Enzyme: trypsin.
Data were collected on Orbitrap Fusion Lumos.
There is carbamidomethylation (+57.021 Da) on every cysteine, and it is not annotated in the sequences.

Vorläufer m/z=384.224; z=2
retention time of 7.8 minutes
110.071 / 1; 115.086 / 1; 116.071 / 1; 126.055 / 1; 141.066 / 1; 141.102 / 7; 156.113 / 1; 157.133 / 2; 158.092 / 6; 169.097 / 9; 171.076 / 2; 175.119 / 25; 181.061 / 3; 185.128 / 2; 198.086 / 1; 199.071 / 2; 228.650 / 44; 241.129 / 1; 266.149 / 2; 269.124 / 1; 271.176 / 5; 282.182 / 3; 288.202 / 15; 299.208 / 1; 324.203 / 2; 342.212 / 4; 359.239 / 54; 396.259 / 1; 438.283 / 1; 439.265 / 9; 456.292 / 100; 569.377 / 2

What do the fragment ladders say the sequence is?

A precursor at m/z 384.224 with charge 2+ means a neutral mass of 766.433 Da.

y series read C-terminus first; origin at water plus a proton (19.018):
y1 175.119: +156.101 = R
y2 288.202: +113.083 = L/I
y3 359.239: +71.037 = A
y4 456.292: +97.053 = P
y5 569.377: +113.085 = L/I
How far from the last y ion to MH+? 198.06 = a stretch that the mass alone does not identify

What the steps support is [198.06 Da]LPALR; they leave the rest open. Each L may be isoleucine.

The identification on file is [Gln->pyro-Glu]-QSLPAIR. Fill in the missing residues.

[Gln->pyro-Glu]-QS weighs 198.064, for the gap of 198.06.
The whole peptide comes to 766.434 Da, against 766.433 measured.

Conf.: firm
Interpreted peaks: int(PA-CO) = 141.102, int(AI-CO) = 157.133, y1-NH3 = 158.092, int(PA) = 169.097, a2 = 171.076, y1 = 175.119, b2-H2O = 181.061, int(AI) = 185.128, b2 = 199.071, y4^2+ = 228.650, y2-NH3 = 271.176, int(LPA) = 282.182, y2 = 288.202, y3-NH3 = 342.212, y3 = 359.239, y4-H2O = 438.283, y4-NH3 = 439.265, y4 = 456.292, y5 = 569.377